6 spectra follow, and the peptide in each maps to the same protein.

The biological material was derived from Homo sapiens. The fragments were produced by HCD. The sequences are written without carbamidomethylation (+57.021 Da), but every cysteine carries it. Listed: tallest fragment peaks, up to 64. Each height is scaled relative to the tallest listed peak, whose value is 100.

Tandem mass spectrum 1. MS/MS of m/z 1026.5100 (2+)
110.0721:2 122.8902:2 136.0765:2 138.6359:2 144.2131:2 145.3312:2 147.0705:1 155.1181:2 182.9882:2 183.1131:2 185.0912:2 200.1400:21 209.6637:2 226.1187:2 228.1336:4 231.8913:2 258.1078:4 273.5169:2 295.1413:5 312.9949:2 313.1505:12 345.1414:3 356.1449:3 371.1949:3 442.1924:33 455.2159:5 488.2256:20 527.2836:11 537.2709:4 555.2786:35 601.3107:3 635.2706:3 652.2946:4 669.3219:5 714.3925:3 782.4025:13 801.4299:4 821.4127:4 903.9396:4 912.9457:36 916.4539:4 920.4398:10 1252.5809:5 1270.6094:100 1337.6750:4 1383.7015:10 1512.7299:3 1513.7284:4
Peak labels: 1270.6094 y11; 912.9457 y16 2+; 555.2786 PSQEL internal; 442.1924 PSQE internal; 200.1400 a2; 488.2256 y4; 782.4025 b7; 313.1505 PSQ internal; 1383.7015 y12; 295.1413 PSQ-H2O internal; 669.3219 b6; 1252.5809 y11-H2O; 1513.7284 y13 13C; 916.4539 y8; 903.9396 y16-H2O 2+; 652.2946 b6-NH3; 258.1078 QE internal; 801.4299 y7; 228.1336 b2; 601.3107 y5; 1512.7299 y13; 714.3925 y6; 371.1949 QEL internal; 345.1414 SQE internal; 226.1187 PQ internal; 185.0912 PS internal; 110.0721 H immonium
Candidates:
1. NLPSQELPQEDSLLHGQF [very high, 99%]

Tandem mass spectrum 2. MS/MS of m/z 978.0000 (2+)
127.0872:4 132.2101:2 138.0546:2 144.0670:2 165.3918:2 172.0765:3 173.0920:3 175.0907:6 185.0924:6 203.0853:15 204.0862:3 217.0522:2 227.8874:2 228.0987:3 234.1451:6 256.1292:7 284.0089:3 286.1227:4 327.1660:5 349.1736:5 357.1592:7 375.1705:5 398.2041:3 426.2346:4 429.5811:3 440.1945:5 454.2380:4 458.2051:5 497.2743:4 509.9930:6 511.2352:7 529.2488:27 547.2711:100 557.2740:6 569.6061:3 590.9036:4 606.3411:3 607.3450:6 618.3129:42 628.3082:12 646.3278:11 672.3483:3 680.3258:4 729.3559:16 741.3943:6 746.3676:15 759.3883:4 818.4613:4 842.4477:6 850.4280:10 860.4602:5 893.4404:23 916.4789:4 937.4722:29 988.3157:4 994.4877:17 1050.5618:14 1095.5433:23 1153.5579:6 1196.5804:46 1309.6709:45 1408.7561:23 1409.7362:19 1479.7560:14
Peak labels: 547.2711 y5; 1196.5804 y11; 1309.6709 y12; 618.3129 y6; 529.2488 b6-H2O; 1408.7561 y13; 893.4404 y8; 1095.5433 y10; 994.4877 y9; 729.3559 y7-NH3; 203.0853 b2; 746.3676 y7; 1479.7560 y14; 628.3082 b7-H2O; 646.3278 b7; 357.1592 b4-H2O; 842.4477 b9-H2O; 741.3943 b8-H2O; 175.0907 a2; 234.1451 y2; 458.2051 b5-H2O; 375.1705 b4; 349.1736 y3; 860.4602 b9; 398.2041 QAPT internal; 173.0920 AT internal; 204.0862 b2 13C
Candidates:
1. AMATTAVLTTTFQAPTDSK [very high, 99%]

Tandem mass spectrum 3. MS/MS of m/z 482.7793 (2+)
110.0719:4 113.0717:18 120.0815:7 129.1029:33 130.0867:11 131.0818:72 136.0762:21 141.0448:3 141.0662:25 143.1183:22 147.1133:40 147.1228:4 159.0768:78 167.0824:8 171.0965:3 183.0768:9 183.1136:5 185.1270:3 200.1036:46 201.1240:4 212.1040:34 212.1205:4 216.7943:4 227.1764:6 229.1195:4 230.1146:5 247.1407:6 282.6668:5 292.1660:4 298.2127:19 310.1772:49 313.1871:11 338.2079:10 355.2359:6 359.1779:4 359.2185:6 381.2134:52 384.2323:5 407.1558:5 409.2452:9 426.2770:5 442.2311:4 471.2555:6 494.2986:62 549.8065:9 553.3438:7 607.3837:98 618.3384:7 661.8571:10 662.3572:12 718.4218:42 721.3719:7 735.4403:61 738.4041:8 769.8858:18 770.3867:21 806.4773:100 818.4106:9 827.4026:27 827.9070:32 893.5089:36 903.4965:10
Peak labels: 806.4773 y7; 607.3837 y5; 159.0768 b2; 131.0818 a2; 494.2986 y4; 735.4403 y6; 381.2134 y3; 310.1772 y2; 200.1036 AQ internal; 718.4218 y6-NH3; 147.1133 y1; 893.5089 y8; 212.1040 b3-H2O; 129.1029 y1-H2O; 141.0662 b2-H2O; 136.0762 Y immonium; 298.2127 LLA internal; 130.0867 y1-NH3; 313.1871 AQL internal; 227.1764 LL internal; 355.2359 QLL internal; 471.2555 b5; 230.1146 b3; 292.1660 y2-H2O; 185.1270 LA internal
Candidates:
1. ASAQLLAYK [very high, 99%]

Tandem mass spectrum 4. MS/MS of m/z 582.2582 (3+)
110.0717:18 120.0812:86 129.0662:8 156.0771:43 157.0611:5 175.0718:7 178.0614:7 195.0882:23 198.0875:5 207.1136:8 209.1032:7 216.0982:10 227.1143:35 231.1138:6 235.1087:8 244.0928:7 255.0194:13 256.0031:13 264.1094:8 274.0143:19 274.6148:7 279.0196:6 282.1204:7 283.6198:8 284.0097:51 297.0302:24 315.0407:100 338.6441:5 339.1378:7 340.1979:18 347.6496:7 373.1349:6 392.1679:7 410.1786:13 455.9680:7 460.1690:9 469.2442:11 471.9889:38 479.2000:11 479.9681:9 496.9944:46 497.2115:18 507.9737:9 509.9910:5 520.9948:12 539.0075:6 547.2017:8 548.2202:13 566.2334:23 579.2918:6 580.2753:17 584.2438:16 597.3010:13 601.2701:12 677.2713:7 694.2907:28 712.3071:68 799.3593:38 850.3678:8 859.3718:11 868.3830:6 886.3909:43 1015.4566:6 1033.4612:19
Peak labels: 120.0812 F immonium; 712.3071 b7; 886.3909 y8; 156.0771 y1; 799.3593 y7; 227.1143 y2; 694.2907 b7-H2O; 566.2334 b6-H2O; 195.0882 b2; 1033.4612 y9; 110.0717 H immonium; 497.2115 b5; 340.1979 y3; 580.2753 y5-NH3; 584.2438 b6; 597.3010 y5; 410.1786 b4; 859.3718 b8; 469.2442 y4; 479.2000 b5-H2O; 216.0982 SQ internal; 460.1690 SDQE internal; 283.6198 b6-H2O 2+; 264.1094 b3-H2O; 235.1087 FS internal; 207.1136 FS-CO internal; 282.1204 b3; 347.6496 b7-H2O 2+; 244.0928 DQ internal; 392.1679 b4-H2O; 209.1032 y2-H2O; 175.0718 SS internal; 1015.4566 y9-H2O; 868.3830 y8-H2O; 579.2918 y5-H2O; 373.1349 DQE internal; 198.0875 SQ-H2O internal; 157.0611 SS-H2O internal
Candidates:
1. GHSQSSQFSSDQEIAH [very high, 99%]

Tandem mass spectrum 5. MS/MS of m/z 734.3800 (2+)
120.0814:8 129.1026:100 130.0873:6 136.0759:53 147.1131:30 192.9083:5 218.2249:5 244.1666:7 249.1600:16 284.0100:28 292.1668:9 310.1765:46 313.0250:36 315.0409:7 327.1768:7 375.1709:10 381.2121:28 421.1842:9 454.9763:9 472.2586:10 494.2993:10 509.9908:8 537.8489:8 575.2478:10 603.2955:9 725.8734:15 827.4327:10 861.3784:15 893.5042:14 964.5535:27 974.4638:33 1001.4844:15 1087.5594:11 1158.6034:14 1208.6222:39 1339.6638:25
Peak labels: 129.1026 y1-H2O; 136.0759 Y immonium; 310.1765 y2; 1208.6222 y11; 974.4638 b9; 147.1131 y1; 381.2121 y3; 964.5535 y9; 1339.6638 y12; 861.3784 b8; 725.8734 precursor-NH3 2+; 1158.6034 b11; 893.5042 y8; 1087.5594 b10; 575.2478 b5; 494.2993 y4; 375.1709 b3; 292.1668 y2-H2O; 130.0873 y1-NH3
Candidates:
1. KMDEASAQLLAYK [very high, 99%]

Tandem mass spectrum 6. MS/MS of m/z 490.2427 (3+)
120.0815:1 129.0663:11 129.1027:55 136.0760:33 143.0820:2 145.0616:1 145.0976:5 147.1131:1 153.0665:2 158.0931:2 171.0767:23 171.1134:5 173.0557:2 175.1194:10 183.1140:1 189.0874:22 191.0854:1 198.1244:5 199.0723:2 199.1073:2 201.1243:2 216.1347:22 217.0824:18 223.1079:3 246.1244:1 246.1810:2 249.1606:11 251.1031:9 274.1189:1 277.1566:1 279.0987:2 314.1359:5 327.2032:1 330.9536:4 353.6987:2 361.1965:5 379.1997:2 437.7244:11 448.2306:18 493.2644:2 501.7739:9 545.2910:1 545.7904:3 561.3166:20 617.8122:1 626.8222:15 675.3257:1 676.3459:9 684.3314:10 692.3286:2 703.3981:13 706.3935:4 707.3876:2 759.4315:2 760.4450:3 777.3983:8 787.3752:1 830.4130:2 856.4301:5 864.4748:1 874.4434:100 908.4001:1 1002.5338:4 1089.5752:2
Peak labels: 874.4434 y7; 136.0760 Y immonium; 216.1347 SK internal; 189.0874 a2; 561.3166 y4; 448.2306 y3; 217.0824 b2; 626.8222 y10 2+; 437.7244 y7 2+; 684.3314 y11 2+; 175.1194 y1; 251.1031 YS internal; 501.7739 y8 2+; 676.3459 y5; 777.3983 y6; 198.1244 SK-H2O internal; 171.1134 PT-CO internal; 361.1965 y2; 856.4301 y7-H2O; 314.1359 PTD internal; 1002.5338 y8; 223.1079 YS-CO internal; 201.1243 IS internal; 1089.5752 y9; 692.3286 b6; 493.2644 y8-NH3 2+; 379.1997 YSK internal; 199.1073 PT internal; 199.0723 b2-H2O; 158.0931 y1-NH3; 279.0987 DY internal; 545.2910 y9 2+; 183.1140 IS-H2O internal; 617.8122 y10-H2O 2+; 274.1189 SW internal; 246.1244 SW-CO internal; 327.2032 KPT internal; 908.4001 b8; 675.3257 y11-H2O 2+
Candidates:
1. TDYSKPTDISWR [very high, 99%]

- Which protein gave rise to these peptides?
  MANSC domain-containing protein 1 (MANSC1, Q9H8J5).

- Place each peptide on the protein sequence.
  NLPSQELPQEDSLLHGQF (129-146), TDYSKPTDISWR (158-169), KMDEASAQLLAYK (187-199), ASAQLLAYK (191-199), GHSQSSQFSSDQEIAH (202-217), AMATTAVLTTTFQAPTDSK (296-314).

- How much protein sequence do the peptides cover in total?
  Coverage 18% (78/431 residues).